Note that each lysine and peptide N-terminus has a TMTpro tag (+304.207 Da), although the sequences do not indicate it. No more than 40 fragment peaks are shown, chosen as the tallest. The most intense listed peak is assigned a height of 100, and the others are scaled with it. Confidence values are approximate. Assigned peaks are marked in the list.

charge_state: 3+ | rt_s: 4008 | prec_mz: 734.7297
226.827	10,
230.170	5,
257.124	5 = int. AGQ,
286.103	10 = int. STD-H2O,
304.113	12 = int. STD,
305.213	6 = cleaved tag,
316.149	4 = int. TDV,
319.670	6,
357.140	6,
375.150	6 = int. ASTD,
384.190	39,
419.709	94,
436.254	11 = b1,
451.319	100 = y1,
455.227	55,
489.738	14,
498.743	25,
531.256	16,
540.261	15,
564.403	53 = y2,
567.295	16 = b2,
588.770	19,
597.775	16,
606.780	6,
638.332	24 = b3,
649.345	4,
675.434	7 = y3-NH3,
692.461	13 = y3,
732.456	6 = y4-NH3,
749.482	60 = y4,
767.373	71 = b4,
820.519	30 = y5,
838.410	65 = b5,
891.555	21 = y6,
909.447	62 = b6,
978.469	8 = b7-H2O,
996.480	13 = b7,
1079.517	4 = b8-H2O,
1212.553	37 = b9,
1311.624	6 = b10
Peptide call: MMAEAASTDVAAGQIK (prob. 99%)
Modified residues: only the fixed ones | Theoretical neutral mass: 2201.1681 Da | Error: -0.4 ppm | Explained intensity: 66% | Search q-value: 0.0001 | Residues whose order the peaks leave open: T8-D9

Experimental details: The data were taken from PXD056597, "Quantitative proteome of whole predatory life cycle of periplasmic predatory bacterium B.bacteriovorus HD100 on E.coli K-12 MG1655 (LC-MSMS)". Origin (species): Bdellovibrio bacteriovorus HD100. Experimental condition: strain: HD100 and K-12 MG1655; material: cell pellet; genotype: wild type; medium: Ca/HEPES buffer. Digestion protease: trypsin. Instrument | Orbitrap Fusion Lumos.